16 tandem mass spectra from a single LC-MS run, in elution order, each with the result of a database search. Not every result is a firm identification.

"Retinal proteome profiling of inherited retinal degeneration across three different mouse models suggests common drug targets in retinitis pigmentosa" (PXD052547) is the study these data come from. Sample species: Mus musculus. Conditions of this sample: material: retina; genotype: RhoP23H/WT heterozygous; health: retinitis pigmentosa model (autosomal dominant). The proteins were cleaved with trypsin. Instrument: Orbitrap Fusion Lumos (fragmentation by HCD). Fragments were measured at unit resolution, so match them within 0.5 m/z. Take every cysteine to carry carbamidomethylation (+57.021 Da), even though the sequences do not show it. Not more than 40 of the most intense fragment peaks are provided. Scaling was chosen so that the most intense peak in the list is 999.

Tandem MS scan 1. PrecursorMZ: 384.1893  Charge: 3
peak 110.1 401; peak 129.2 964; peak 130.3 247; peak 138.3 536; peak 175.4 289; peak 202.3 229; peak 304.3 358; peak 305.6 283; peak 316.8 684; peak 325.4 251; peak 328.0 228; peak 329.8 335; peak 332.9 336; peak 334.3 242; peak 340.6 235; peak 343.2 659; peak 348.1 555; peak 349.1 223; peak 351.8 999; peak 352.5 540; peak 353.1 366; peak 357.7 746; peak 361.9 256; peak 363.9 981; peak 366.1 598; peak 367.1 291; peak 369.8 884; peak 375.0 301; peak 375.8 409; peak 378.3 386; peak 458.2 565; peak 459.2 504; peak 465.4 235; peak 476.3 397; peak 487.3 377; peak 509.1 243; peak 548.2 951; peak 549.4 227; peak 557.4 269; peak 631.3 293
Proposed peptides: no peptide assigned

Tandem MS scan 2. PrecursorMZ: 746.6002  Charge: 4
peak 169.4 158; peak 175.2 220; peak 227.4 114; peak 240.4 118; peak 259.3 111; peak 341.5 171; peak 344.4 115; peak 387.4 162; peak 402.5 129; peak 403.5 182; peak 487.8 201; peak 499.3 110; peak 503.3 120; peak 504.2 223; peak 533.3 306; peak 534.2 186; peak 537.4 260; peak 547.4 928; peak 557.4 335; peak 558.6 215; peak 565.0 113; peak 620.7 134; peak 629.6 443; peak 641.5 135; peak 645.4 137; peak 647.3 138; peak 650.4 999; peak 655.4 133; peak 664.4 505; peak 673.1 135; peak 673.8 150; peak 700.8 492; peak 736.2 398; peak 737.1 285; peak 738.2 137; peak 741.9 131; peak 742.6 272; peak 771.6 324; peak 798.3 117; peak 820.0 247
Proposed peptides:
1. DSSSRPETGPNESPAATPEVPTEEDAR[Deamidated]R | about even
2. DSSSRPETGPNESPAATPEVPTEEDARR via the M+1 peak | less likely
A deamidated peptide is hard to tell from a heavier isotope of the unmodified one.
Fragment assignments (top candidate): y11++ 650.4, y15+++ 547.4, y12++ 700.8, b12++ 629.6, b5 533.3, y9++ 537.4, y1 175.2, y8++ 487.8, y3 403.5, y5 647.3, b13++ 673.1, b11++ 565.0

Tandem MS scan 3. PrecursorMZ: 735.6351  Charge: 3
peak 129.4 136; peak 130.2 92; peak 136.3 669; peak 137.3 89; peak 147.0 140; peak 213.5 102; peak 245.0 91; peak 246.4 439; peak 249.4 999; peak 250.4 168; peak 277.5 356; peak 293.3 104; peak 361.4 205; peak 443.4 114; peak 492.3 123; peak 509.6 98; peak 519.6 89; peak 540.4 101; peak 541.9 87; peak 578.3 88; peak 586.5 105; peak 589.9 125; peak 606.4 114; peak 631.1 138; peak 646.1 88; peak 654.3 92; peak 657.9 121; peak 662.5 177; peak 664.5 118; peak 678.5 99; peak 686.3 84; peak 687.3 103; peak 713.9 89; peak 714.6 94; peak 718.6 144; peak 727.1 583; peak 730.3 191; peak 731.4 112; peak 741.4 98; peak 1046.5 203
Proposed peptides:
1. IYEGMMHSSCQQEMMDVK via the M+1 peak | more likely than not
2. IYEGMMHSSCQQ[Deamidated]EMMDVK | less likely
3. IYEGMMHSSCQ[Deamidated]QEMMDVK | less likely
Taxon: Mus musculus
Fragment assignments (top candidate): a2 249.4, imm Y 136.3, b12++ 727.1, y2 246.4, b2 277.5, y3 361.4, y1 147.0, b10-H2O++ 589.9, y4 492.3, y5-NH3 606.4

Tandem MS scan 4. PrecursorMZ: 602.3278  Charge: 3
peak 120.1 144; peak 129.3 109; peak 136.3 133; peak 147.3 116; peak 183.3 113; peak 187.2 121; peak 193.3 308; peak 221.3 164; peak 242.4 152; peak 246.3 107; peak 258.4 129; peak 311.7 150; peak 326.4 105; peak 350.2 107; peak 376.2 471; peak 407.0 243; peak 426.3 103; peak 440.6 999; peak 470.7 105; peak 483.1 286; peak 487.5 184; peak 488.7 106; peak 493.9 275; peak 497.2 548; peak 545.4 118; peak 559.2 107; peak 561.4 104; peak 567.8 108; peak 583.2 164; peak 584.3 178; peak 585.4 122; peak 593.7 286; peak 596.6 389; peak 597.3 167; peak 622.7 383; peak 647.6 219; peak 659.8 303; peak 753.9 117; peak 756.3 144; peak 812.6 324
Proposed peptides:
1. RAQEHQ[Deamidated]ELPLDLNLK | about even
2. RAQEHQELPLDLNLK via the M+1 peak | about even
3. RAQ[Deamidated]EHQELPLDLNLK | less likely
Taxon: Mus musculus
Fragment assignments (top candidate): b11+++ or b7++ 440.6, b8++ 497.2, b6++ 376.2, precursor-H2O+++ 596.6, y7 812.6, b11++ 659.8, y7++ 407.0, y4 487.5, y2-H2O 242.4, b5++ 311.7, y1 147.3, a1 or y1-H2O 129.3

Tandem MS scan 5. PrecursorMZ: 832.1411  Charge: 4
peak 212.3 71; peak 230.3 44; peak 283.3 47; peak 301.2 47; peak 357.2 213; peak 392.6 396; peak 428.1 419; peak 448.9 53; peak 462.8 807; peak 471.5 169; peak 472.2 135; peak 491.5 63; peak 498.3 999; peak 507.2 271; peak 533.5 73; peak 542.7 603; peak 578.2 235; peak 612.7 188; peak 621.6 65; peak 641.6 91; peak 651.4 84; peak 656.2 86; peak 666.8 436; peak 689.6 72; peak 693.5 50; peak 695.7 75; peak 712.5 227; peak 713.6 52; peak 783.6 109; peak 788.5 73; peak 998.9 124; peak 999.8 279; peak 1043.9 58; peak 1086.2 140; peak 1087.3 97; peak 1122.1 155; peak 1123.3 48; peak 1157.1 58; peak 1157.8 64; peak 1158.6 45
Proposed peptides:
1. RPAASSAAAASAAASSPAGGGGEAQELLEHCGVCR via the M+1 peak | more likely than not
Fragment assignments: b13++ 542.7, y19+++ 666.8, b10++ 428.1, b9++ 392.6, b12++ 507.2, b14++ 578.2, b8 712.5, b11++ 471.5, y21++ 1086.2, b9 783.6, b7 641.6, b16-H2O++ 656.2, y5 651.4, y6 788.5, b15++ 621.6, y4 491.5, y23++ 1157.1

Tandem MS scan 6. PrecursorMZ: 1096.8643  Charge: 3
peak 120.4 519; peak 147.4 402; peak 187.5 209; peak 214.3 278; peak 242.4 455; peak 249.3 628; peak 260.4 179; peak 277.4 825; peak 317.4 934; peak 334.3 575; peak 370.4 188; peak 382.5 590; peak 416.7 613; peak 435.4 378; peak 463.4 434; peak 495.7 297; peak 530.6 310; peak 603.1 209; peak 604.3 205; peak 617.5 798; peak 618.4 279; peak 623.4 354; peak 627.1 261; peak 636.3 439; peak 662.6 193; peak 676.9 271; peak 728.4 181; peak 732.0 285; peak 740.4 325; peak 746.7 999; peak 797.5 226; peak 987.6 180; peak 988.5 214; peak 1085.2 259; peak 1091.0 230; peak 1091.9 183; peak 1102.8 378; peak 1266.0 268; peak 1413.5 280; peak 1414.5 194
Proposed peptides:
1. FEGEPATHTQPGVQLQSNTYDLQESNVGLK via the M+1 peak | less likely
2. FEGEPATHTQ[Deamidated]PGVQLQSNTYDLQESNVGLK | less likely
3. FEGEPATHTQPGVQLQSN[Deamidated]TYDLQESNVGLK | less likely
4. FEGEPATHTQPGVQ[Deamidated]LQSNTYDLQESNVGLK | less likely
Fragment assignments (top candidate): y7 746.7, y3 317.4, b2 277.4, y6 617.5, a2 249.3, y4 416.7, b3 334.3, imm F 120.4, y2-H2O 242.4, b4 463.4, y1 147.4, y10 1102.8, b8++ or a4 435.4, y5 530.6, y26++ 1413.5, y6 M+1 618.4, y11 1266.0, b12++ 627.1, precursor-H2O+++ 1091.0, y9 987.6, y2 260.4

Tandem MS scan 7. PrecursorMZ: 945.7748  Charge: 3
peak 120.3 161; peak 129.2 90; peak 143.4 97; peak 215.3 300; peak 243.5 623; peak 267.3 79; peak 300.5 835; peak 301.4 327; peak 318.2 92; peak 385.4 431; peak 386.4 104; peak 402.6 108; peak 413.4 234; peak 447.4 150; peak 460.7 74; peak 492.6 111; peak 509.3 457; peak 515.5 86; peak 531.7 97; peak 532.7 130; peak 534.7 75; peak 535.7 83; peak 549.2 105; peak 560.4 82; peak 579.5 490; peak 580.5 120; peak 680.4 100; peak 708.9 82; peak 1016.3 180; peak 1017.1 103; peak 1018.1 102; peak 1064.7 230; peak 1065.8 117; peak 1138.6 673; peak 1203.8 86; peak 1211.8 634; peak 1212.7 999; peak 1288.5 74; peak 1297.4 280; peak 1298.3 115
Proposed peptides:
1. LEGIFFSCSTEFNTGKPPQ[Deamidated]DSPYGR | less likely
2. LEGIFFSCSTEFN[Deamidated]TGKPPQDSPYGR | less likely
3. LEGIFFSCSTEFNTGKPPQDSPYGR via the M+1 peak | less likely
Fragment assignments (top candidate): b3 300.5, y20++ 1138.6, b2 243.5, y5 579.5, y9++ 509.3, a4 385.4, a2 or y2-NH3 215.3, y23++ 1297.4, b4 413.4, imm F 120.3, y5 M+1 580.5, y4 492.6, b5 560.4, y23-H2O++ 1288.5, y8++ 460.7

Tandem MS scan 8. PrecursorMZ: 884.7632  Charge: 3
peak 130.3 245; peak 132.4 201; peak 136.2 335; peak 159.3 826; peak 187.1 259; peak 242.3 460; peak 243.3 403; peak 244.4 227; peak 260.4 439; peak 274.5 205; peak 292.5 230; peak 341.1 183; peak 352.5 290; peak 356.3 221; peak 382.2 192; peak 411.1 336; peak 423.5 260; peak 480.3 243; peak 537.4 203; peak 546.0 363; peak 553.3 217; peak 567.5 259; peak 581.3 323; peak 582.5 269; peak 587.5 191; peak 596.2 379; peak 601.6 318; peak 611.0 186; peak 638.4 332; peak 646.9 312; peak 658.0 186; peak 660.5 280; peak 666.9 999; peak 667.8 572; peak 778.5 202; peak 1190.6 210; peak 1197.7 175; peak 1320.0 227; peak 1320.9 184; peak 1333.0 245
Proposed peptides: unidentified

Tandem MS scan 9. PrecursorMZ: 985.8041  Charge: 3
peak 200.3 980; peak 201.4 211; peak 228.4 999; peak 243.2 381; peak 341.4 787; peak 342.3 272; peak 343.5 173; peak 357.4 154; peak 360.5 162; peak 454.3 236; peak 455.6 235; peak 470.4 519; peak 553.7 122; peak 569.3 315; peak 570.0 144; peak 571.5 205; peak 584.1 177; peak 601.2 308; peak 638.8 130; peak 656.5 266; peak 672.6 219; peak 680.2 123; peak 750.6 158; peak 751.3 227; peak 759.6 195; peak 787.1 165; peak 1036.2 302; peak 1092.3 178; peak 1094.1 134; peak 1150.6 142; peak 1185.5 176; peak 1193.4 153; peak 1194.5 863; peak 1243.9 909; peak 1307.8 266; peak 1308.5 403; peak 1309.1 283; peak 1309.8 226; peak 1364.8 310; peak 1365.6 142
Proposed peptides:
1. NLLEVSEVEQELACQN[Deamidated]DHSSALQNVK | about even
2. NLLEVSEVEQELACQ[Deamidated]NDHSSALQNVK | less likely
These differ only in where the modification sits.
Fragment assignments (top candidate): b2 or y2-H2O 228.4, a2 200.3, y22++ 1243.9, y21++ 1194.5, b3 341.4, b4 470.4, y23++ 1308.5, b5 569.3, y24++ 1364.8, y5 601.2, b6 656.5, y13++ 751.3, y6 672.6, b10++ 571.5, y7 759.6, y21-H2O++ or y21-NH3++ 1185.5, y14++ 787.1, y3 360.5, y20++ 1150.6

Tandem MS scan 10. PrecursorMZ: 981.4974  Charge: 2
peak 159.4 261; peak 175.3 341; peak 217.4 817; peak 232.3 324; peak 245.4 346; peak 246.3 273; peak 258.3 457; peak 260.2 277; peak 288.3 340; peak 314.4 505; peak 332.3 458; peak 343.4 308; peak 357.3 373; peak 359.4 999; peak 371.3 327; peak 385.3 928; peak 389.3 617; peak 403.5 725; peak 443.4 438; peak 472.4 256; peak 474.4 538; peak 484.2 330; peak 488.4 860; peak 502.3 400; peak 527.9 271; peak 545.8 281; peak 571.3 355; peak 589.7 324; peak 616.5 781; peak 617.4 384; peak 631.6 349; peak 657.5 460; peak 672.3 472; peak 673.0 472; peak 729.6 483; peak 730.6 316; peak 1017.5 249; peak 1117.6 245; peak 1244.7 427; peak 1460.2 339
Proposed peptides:
1. MLSAVSQQVQCIQEALR via the M+1 peak | more likely than not
2. MLSAVSQ[Deamidated]QVQCIQEALR | less likely
Fragment assignments (top candidate): y3 359.4, b4-H2O 385.3, y4 488.4, a2 217.4, y5 616.5, b4 403.5, a5 474.4, b3-H2O 314.4, y6 729.6, b3 332.3, y10 1244.7, b5 502.3, y5 M+1 617.4, b2 245.4, y1 175.3, y2 288.3, y8 1017.5

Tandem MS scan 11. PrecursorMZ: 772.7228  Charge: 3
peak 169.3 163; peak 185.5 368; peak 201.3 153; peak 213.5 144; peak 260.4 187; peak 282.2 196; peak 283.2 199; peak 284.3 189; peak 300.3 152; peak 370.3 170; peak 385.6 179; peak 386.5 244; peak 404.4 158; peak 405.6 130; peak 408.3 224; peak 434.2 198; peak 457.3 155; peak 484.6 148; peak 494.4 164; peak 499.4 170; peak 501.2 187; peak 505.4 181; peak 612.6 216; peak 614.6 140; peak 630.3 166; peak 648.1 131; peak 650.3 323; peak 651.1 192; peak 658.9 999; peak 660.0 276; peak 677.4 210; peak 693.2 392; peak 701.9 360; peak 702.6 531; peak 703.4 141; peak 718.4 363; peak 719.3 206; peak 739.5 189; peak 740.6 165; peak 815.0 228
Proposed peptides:
1. ENCLILAVSPANSDLANSDALK via the M+1 peak | less likely
2. ENCLILAVSPANSDLAN[Deamidated]SDALK | less likely
3. ENCLILAVSPAN[Deamidated]SDLANSDALK | less likely
Fragment assignments (top candidate): y7 718.4, y14++ 701.9, y7 M+1 719.3, y2 260.4, b5 630.3

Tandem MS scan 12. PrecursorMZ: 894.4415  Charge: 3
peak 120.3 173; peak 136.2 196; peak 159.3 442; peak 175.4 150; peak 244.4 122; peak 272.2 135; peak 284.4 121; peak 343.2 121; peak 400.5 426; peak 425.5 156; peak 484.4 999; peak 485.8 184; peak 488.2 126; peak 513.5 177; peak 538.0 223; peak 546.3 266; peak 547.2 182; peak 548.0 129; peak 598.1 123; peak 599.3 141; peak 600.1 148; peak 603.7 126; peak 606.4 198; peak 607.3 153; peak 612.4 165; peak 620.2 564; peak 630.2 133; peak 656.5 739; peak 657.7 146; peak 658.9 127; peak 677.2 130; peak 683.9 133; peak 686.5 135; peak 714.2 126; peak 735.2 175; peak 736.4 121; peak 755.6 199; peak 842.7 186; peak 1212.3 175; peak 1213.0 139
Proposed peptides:
1. LEGDM[Oxidation]ATIQVYEETSGVSVGDPVLR | highly likely
PTMs: oxidation on M5 | Molecular formula: C114H185N29O43S | Cleavages seen: 6 of 24
Fragment assignments: y4 484.4, y6 656.5, b10++ 538.0, y7 755.6, imm Y 136.2, y8 or b15++ 842.7, y1 175.4, a3 272.2, b12++ 683.9

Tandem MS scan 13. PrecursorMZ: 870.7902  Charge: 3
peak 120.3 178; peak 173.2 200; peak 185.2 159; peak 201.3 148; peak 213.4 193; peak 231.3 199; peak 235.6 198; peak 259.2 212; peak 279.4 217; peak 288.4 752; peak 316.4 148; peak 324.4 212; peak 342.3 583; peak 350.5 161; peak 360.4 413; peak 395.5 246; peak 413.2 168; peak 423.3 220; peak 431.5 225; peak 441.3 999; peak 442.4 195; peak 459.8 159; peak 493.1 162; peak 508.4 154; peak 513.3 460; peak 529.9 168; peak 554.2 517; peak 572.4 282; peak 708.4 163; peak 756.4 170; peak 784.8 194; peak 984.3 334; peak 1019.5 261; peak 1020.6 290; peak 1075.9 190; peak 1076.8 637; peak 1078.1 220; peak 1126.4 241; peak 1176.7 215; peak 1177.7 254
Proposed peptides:
1. EETVLATVQALQTASHLSQQADLR via the M+1 peak | more likely than not
Fragment assignments: b4-H2O 441.3, y2 288.4, b3-H2O 342.3, b3 360.4, y18++ 984.3, b5 572.4, y19++ 1019.5, b2 259.2, a2 231.3, b4-H2O M+1 442.4, y14++ or y22+++ 784.8

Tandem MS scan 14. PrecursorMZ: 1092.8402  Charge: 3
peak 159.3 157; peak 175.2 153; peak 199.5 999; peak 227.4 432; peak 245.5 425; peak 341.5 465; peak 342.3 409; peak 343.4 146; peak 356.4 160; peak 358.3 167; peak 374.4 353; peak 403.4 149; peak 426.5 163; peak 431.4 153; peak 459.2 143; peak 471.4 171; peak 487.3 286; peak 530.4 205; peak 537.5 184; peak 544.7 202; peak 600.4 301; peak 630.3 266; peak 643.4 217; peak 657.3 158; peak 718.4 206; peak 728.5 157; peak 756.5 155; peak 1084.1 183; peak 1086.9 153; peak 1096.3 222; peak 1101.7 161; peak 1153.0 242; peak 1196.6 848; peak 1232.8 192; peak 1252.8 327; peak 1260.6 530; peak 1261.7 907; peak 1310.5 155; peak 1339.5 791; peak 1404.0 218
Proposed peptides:
1. IIDEEGVESINDMFHEN[Deamidated]AMLQTENNNLR | less likely
2. IIDEEGVESIN[Deamidated]DMFHENAMLQTENNNLR | less likely
3. IIDEEGVESINDMFHENAMLQTENNNLR via the M+1 peak | less likely
Fragment assignments (top candidate): a2 199.5, y20++ 1196.6, y23++ 1339.5, b2 227.4, b5 600.4, y5 630.3, y19++ 1153.0, y24++ 1404.0, y10 1232.8, b4 471.4, y9 1101.7, b6 657.3, a7 728.5, y22++ 1310.5, b7 756.5, y1 175.2, precursor-H2O+++ 1086.9

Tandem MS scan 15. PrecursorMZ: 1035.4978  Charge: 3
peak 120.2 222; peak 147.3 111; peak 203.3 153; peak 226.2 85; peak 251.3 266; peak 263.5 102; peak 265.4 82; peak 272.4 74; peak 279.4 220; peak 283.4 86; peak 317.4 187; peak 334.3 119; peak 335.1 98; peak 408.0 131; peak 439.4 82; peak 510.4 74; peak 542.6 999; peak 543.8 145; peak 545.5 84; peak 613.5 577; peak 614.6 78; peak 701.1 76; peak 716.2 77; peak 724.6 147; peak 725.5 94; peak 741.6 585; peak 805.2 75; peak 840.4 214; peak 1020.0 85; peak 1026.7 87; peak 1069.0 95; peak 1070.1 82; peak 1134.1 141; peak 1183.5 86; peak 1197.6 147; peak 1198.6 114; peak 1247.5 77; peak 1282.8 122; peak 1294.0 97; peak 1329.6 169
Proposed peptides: unassigned

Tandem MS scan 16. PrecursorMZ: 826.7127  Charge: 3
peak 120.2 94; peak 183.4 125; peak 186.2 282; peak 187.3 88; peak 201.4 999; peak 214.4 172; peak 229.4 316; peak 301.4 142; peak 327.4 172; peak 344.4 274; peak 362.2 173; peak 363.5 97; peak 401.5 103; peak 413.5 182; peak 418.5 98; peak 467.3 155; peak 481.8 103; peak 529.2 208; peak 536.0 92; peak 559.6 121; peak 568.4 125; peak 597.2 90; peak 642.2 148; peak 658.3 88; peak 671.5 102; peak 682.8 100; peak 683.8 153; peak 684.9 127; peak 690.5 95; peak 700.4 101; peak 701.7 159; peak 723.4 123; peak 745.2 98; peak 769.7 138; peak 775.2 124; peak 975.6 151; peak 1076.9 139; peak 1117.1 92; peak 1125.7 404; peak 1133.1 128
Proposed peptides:
1. DLDGQLDFEEFVHYLQDHEK via the M+1 peak | about even
2. DLDGQLDFEEFVHYLQ[Deamidated]DHEK | less likely
A deamidated peptide is hard to tell from a heavier isotope of the unmodified one.
Fragment assignments (top candidate): a2 201.4, b2 229.4, b3 344.4, y3 413.5, y6 769.7, b4 401.5, imm F 120.2